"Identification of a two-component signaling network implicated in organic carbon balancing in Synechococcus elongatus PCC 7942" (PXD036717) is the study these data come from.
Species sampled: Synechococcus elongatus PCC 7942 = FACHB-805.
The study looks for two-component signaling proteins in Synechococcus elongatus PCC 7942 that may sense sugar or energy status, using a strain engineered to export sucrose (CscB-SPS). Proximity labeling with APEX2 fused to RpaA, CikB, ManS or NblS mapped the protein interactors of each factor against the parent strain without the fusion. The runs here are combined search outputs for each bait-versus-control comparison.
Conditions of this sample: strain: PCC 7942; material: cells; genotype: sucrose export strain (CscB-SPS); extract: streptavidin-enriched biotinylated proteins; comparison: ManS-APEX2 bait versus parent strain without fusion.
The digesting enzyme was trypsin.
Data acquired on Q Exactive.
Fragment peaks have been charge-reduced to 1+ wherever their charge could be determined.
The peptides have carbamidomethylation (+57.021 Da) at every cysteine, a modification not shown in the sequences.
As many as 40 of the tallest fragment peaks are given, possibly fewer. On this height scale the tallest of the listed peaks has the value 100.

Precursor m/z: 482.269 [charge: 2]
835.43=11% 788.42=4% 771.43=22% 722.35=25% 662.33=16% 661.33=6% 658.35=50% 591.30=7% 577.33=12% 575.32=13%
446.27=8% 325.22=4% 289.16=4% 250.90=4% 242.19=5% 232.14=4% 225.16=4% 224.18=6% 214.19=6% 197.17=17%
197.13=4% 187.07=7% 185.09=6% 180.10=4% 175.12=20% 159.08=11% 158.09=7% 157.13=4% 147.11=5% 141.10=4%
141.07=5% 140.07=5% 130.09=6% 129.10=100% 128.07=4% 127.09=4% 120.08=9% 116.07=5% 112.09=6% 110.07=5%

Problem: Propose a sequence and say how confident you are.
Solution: KIM(+15.99)ETLGR
Certainty: very high, 99%

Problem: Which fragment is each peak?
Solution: y1 175.12, y2 232.14, y4 446.27, y5 575.32, y6 722.35, y7 835.43, b2 242.19, y1-NH3 158.09, y6-CH4SO 658.35, y7-CH4SO 771.43, b2-H2O 224.18, b2-NH3 225.16, b3-CH4SO 325.22, a2 214.19, immonium R-NH3 112.09

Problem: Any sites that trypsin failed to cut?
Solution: Missed cleavages: 1; C-terminal to K1.

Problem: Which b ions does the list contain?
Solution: b2.

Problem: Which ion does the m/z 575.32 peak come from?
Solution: mz=575.32; ion=y5; description=the last 5 residues (ETLGR), charge 1+

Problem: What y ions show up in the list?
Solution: y1, y2, y4, y5, y6 and y7.